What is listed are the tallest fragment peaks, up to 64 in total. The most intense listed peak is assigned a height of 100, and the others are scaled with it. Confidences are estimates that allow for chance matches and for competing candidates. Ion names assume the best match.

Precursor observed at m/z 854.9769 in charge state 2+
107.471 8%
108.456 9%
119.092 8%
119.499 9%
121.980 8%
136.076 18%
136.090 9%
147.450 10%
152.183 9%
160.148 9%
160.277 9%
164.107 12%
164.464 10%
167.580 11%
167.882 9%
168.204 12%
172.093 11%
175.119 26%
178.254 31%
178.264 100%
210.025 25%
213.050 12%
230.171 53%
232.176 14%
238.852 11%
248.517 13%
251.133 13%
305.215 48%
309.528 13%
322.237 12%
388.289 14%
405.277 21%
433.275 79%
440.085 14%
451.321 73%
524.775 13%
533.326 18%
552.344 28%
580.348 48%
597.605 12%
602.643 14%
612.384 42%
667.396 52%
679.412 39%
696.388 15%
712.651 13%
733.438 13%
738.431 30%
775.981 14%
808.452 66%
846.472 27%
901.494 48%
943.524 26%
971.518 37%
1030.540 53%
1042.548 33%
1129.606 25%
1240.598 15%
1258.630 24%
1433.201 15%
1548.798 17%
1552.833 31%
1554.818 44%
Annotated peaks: 451.321 y1 +K[TMTpro] | 667.396 y3 +SE | 738.431 y4 +A | 901.494 y5 +Y | 1030.540 y6 +E | 433.275 b1 +[TMTpro]-Q | 580.348 b2 +F | 679.412 b3 +V | 808.452 b4 +E | 971.518 b5 +Y | 1042.548 b6 +A | 1258.630 b8 +SE | 405.277 a1 | 552.344 a2 | 943.524 a5 | 846.472 parent-NH3^2 | 136.076 Imm-Y | 305.215 cleaved tag
Shortlist:
1) [TMTpro]-QFVEYASEK[TMTpro] | near certain, 99%
Mods: a TMTpro tag on the N-terminus and a TMTpro tag on K9 | Molecular formula: C66[13C]14H123N13[15N]4O23 | Calculated mass: 1707.9329 Da | Mass error: +3.7 ppm | Protein match: Mitofusin-2 (Mfn2, Q80U63) | Residues: 664-672

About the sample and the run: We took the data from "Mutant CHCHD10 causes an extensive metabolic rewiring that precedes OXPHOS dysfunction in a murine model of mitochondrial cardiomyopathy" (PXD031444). Sample organism: Mus musculus. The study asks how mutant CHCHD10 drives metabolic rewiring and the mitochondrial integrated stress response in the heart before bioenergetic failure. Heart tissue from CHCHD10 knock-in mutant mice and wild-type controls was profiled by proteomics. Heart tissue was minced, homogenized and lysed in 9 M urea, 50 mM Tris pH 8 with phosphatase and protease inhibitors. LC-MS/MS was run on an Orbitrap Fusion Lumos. Sample details: material: heart. enzyme=trypsin. Recorded with HCD fragmentation (instrument: Orbitrap Fusion Lumos).